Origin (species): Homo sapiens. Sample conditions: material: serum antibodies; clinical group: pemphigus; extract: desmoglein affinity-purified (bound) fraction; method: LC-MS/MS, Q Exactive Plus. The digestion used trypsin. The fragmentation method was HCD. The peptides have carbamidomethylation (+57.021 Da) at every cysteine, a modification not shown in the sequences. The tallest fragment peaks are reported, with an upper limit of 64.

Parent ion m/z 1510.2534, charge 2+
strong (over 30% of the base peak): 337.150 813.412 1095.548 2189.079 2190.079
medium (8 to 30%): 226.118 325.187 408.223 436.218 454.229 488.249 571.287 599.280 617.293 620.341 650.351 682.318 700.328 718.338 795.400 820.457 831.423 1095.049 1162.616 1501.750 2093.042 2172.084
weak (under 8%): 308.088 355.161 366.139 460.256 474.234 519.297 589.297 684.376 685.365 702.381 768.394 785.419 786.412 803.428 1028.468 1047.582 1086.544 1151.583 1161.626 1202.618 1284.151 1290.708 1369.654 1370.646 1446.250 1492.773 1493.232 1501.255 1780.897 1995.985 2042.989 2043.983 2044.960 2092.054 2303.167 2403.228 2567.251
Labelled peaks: y4 (519.297) | y5 +T (620.341) | y7 +SL (820.457) | y9 +QV (1047.582) | y10 +N (1161.626) | y18 (2092.054) | y19 +P (2189.079) | y19(2+) (1095.049) | y20(2+) +L (1151.583) | y21 +T (2403.228) | b3 +EPQ (355.161) | b4 +V (454.229) | b5 +Y (617.293) | b6 +T (718.338) | b7 +L (831.423) | b12 (1369.654) | y7-17 (803.428) | y19-17 (2172.084) | y19-17(2+) (1086.544) | b3-18 (337.150) | b4-18 (436.218) | b5-18 (599.280) | b6-18 (700.328) | b7-18 (813.412) | a5 (589.297) | precursor-18(2+) (1501.255) | precursor-17(2+) (1501.750) | internal PQ (226.118) | internal PQV (325.187) | internal TCLV (474.234) | internal PQVY (488.249) | internal PQVYTL (702.381) | y19(2+) 13C (1095.548) | b12 13C (1370.646) | y18 13C (2093.042) | y19 13C (2190.079)
Top candidate: EPQVYTLPPSQEEMTKNQVSLTCLVK
Match confidence: 0.90
Modifications: only the fixed ones
Chemical formula: C131H215N33O44S2
Calculated monoisotopic mass: 3018.5042 Da
Precursor mass error: -4.0 ppm
Explained intensity: 77%
Bond coverage: 12 of 25
Protein's organism: Homo sapiens
Measured neutral mass: 3018.492 Da
Residues whose order the peaks leave open: E1-Q3, P9-E12, E13-K16, Q18-V19, S20-L21, C23-K26